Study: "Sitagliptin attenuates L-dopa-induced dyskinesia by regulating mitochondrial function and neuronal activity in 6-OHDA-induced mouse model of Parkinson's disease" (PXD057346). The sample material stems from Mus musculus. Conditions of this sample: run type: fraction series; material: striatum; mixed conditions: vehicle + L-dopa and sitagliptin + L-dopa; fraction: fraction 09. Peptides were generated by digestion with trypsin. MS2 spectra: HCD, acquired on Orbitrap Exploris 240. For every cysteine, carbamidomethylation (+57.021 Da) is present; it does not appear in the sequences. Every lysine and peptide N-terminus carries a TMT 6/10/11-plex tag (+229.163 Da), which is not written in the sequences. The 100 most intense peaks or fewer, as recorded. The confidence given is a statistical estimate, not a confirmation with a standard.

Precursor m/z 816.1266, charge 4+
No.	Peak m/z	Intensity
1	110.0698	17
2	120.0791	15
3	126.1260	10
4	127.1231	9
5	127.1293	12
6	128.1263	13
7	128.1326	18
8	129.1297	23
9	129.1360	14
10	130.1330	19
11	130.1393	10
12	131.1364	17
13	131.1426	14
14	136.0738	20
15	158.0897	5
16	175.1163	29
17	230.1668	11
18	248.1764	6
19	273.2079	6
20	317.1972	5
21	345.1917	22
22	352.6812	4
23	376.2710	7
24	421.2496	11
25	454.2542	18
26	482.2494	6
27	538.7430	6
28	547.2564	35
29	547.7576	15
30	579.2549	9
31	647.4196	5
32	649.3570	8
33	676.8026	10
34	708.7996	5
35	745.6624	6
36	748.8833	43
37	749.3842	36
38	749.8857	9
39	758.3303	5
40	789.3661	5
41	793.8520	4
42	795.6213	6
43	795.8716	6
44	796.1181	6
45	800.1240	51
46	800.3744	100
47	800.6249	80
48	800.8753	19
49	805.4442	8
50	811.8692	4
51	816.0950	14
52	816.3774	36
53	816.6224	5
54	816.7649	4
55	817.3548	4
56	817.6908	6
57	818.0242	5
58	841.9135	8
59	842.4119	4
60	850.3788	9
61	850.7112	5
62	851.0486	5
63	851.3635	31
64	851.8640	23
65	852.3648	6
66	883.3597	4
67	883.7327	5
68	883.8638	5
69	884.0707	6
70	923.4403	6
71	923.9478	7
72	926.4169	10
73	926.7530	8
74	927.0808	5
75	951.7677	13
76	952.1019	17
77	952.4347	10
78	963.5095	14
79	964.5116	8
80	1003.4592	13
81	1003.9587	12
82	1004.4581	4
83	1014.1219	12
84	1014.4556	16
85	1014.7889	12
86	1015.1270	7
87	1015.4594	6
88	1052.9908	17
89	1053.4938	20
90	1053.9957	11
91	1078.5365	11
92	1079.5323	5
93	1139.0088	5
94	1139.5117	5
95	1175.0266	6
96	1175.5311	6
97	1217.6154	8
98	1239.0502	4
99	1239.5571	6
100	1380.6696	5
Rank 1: DHM[+15.9949]REAGDVCYADVYRDGTGVVEFVR 99%
Modified residues: oxidation on M3
Chemical formula: C136[13C]4H214N39[15N]O46S2
Monoisotopic mass: 3260.5182 Da
Mass error: -12.5 ppm
Matched intensity: 67%
Cleavages seen: 15 of 25
From protein: Serine/arginine-rich splicing factor 1 (Srsf1, Q6PDM2)
Residues: 139-164
Neutral mass: 3260.477 Da
Order taken from the database: M3-R4, E5-A6, G7-D8, A12-D13, V14-R16, G18-T19, G20-V21, V22-E23, F24-V25
Fragment ions:
mz,ion
110.0698,H immonium
120.0791,F immonium
126.1260,tag reporter
127.1231,tag reporter
127.1293,tag reporter
128.1263,tag reporter
128.1326,tag reporter
129.1297,tag reporter
129.1360,tag reporter
130.1330,tag reporter
130.1393,tag reporter
131.1364,tag reporter
131.1426,tag reporter
136.0738,Y immonium
158.0897,y1-NH3
175.1163,y1
230.1668,intact tag
317.1972,a1
345.1917,b1
421.2496,y3
454.2542,a2
482.2494,b2
579.2549,b8++
649.3570,y5
708.7996,b10++
748.8833,y13++
749.3842,y13++ isotope
749.8857,y13++ 2nd isotope
800.1240,precursor-CH4SO++++
800.3744,precursor-CH4SO++++ isotope
800.6249,precursor-CH4SO++++ 2nd isotope
800.8753,precursor-CH4SO++++ 3rd isotope
805.4442,y7
811.8692,precursor-NH3++++
841.9135,y15++
842.4119,y15++ isotope
883.3597,b13++
883.8638,b13++ isotope
923.4403,y16++
923.9478,y16++ isotope
963.5095,y9
964.5116,y9 isotope
1003.4592,y17++
1003.9587,y17++ isotope
1004.4581,y17++ 2nd isotope
1052.9908,y18++
1053.4938,y18++ isotope
1053.9957,y18++ 2nd isotope
1078.5365,y10
1079.5323,y10 isotope
1139.0088,y20++
1139.5117,y20++ isotope
1217.6154,y11-NH3
1239.0502,y22++
1239.5571,y22++ isotope
1380.6696,y12-NH3